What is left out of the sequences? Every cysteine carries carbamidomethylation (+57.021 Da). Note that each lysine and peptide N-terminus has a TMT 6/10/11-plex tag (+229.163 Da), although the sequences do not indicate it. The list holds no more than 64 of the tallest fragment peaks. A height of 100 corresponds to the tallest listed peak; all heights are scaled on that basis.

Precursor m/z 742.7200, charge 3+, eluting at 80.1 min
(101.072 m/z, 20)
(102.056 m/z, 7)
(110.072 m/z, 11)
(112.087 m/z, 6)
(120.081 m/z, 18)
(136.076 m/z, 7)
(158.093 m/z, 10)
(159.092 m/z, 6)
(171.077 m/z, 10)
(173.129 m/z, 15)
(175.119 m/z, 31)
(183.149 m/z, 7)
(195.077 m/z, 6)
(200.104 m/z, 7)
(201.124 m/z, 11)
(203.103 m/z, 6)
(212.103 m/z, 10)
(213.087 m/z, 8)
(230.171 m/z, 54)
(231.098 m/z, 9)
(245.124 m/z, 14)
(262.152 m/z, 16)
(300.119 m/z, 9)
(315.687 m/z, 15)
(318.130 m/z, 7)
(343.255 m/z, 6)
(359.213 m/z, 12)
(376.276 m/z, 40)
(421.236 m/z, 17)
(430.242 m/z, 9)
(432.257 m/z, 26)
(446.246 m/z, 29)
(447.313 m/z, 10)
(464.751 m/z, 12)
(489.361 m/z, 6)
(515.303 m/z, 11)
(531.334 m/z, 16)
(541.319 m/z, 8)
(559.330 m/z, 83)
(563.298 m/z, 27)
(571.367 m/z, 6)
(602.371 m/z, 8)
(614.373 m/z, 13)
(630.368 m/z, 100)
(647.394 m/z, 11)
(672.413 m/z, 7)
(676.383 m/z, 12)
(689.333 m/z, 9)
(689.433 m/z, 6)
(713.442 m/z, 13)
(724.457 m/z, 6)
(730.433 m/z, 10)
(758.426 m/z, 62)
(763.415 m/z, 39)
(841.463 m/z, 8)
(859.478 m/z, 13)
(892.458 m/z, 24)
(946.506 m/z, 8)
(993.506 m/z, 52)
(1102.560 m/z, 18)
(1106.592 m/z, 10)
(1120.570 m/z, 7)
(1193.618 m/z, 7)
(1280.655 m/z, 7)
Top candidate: ESLAQTSSSITESLMGISR
Certainty: fairly high
Not ruled out: nothing close
Chemical formula: C89[13C]4H161N24[15N]O35S | Error: -1.4 ppm | Backbone bonds with an ion: 17 of 18 | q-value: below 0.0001 | Protein match: Vesicle transport protein SEC20 (Bnip1, Q6QD59) | Residues: 129-147 | Observed mass: 2225.138 Da | Order not fixed by the main ion series: G16-I17
Identified fragments:
101.07: imm Q
102.06: imm E
112.09: imm R-NH3
158.09: y1-NH3
173.13: internal SL-CO
175.12: y1
200.10: internal AQ
201.12: internal SL
203.10: internal TE-CO
213.09: internal TE-H2O
230.17: tag ion
231.10: internal TE
245.12: y2-NH3
262.15: y2
300.12: internal TES-H2O
318.13: internal TES
359.21: b1
432.26: y4
446.25: b2
531.33: a3
541.32: b3-H2O
559.33: b3
563.30: y5
602.37: a4
630.37: b4
676.38: y6
730.43: a5
758.43: b5
763.42: y7
841.46: b6-H2O
859.48: b6
892.46: y8
946.51: b7
993.51: y9
1102.56: b9-H2O
1106.59: y10
1120.57: b9
1193.62: y11
1280.66: y12

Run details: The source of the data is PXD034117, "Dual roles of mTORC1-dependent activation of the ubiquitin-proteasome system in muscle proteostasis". The material is from Mus musculus. Conditions of this sample: material: skeletal muscle. Enzyme used for proteolysis: trypsin. Recorded on Q Exactive HF.